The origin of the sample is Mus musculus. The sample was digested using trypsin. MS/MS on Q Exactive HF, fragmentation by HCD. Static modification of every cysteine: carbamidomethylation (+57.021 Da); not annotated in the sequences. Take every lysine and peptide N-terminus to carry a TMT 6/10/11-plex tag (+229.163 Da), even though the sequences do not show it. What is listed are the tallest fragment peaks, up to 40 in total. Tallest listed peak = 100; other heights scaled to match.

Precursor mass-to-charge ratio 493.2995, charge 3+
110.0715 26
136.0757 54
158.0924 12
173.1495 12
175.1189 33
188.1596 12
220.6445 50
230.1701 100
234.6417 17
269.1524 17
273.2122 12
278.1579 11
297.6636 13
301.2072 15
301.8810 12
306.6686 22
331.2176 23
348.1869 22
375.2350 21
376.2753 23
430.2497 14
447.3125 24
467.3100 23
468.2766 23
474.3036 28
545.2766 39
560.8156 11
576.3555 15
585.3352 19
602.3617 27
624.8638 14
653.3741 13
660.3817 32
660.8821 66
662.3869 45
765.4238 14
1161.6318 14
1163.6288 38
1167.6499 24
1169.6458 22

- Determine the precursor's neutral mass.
  (m/z − 1.00728) × 3 = 1476.877 Da.

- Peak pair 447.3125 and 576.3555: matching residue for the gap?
  A difference of 129.0430 is observed; it matches glutamate (E), residue mass 129.0426.

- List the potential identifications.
  AEDKEAK
Estimated probability: 99%

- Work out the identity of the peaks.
  230.1701 -> whole tag; 273.2122 -> a1; 301.2072 -> b1; 376.2753 -> y1; 430.2497 -> b2; 447.3125 -> y2; 467.3100 -> y4²⁺; 545.2766 -> b3; 576.3555 -> y3
Likely co-fragmented peptide: THSGTYQVTVR/3 at m/z 493.27, with 175.1189 -> y1; 375.2350 -> y3; 468.2766 -> b2; 474.3036 -> y4; 602.3617 -> y5; 765.4238 -> y6